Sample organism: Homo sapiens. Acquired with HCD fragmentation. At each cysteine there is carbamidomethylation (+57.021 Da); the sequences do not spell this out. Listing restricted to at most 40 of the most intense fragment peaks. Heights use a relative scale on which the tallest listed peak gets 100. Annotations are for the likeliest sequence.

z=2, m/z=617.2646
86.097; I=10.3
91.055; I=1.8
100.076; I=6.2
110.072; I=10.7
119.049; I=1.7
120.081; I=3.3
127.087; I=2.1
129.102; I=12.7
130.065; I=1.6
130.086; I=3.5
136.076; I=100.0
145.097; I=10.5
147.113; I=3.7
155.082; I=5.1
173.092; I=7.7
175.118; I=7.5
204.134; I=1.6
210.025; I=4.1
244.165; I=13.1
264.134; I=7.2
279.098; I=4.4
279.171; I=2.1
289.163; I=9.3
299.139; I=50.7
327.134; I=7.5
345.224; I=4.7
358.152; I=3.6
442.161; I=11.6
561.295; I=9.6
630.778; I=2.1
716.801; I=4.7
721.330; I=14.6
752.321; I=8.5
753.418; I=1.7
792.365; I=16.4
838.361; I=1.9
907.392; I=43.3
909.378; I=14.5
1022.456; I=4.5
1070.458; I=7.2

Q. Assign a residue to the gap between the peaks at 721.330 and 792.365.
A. Gap: 71.035 | Match: alanine (A) | Residue mass: 71.037

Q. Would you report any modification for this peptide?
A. No, none to report.

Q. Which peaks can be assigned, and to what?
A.
- 175.118: y1
- 345.224: y3
- 561.295: y5
- 721.330: y6
- 792.365: y7
- 907.392: y8
- 1070.458: y9
- 327.134: b2
- 442.161: b3
- 299.139: a2
- 279.098: int(YD)
- 86.097: imm(L/I)
- 136.076: imm(Y)

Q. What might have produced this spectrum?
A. YYDACSEGLR (secure, 99%)

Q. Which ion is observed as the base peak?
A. m/z 136.076 is due to imm(Y), that is, the immonium ion of tyrosine.

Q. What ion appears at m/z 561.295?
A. The peak at m/z 561.295 is the ion y5, which here means the last 5 residues (SEGLR), charge 1+.

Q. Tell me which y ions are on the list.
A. y1, y3, y5, y6, y7, y8 and y9.